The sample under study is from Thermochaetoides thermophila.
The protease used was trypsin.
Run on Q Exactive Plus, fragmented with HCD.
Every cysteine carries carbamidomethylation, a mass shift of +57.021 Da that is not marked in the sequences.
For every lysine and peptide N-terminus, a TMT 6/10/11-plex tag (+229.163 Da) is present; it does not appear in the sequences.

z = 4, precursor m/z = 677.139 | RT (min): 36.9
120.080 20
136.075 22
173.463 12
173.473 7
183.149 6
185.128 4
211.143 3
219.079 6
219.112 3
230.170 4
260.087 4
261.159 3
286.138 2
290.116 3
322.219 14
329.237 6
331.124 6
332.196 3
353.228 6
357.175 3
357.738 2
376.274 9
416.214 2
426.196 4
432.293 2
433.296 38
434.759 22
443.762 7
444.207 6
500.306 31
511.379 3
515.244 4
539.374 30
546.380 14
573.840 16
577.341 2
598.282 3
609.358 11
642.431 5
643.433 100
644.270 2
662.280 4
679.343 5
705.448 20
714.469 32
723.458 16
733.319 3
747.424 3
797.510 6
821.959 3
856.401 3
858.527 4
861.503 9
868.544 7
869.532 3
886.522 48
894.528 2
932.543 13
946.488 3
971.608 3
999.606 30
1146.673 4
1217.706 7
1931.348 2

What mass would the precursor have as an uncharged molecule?
Applying (m/z − 1.00728) × 4 yields 2704.527 Da.

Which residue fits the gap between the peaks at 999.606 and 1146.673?
Difference 147.067, in line with phenylalanine (F) (residue mass 147.068).

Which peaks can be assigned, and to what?
y1 +K (376.274) | y2 +G (433.296) | y3 +I (546.380) | y4 +P (643.433) | y4++ (322.219) | y5 +A (714.469) | y5++ (357.738) | y6 +M[Oxidation] (861.503) | y7 +A (932.543) | b1 +V (329.237) | b3 +PI (539.374) | b5 +PS (723.458) | b6 +Y (886.522) | b7 +L (999.606) | b8 +F (1146.673) | b9 +A (1217.706) | y6-CH4SO (797.510) | y7-CH4SO (868.544) | b5-H2O (705.448) | a3 (511.379) | a6 (858.527) | a7 (971.608) | internal PI-CO (183.149) | internal AL (185.128) | internal PI (211.143) | internal AM[Oxidation] (219.079) | internal FA (219.112) | internal SGD (260.087) | internal LF (261.159) | internal GDI (286.138) | internal AM[Oxidation]A (290.116) | internal ASGD (331.124) | internal LFA (332.196) | internal GDIA (357.175) | internal PSYLFA (679.343) | immonium F (120.080) | immonium Y (136.075) | whole tag (230.170)

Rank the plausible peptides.
VPIPSYLFALASGDIAM[Oxidation]APIGK
Reliability: almost certain
Alternative assignments: none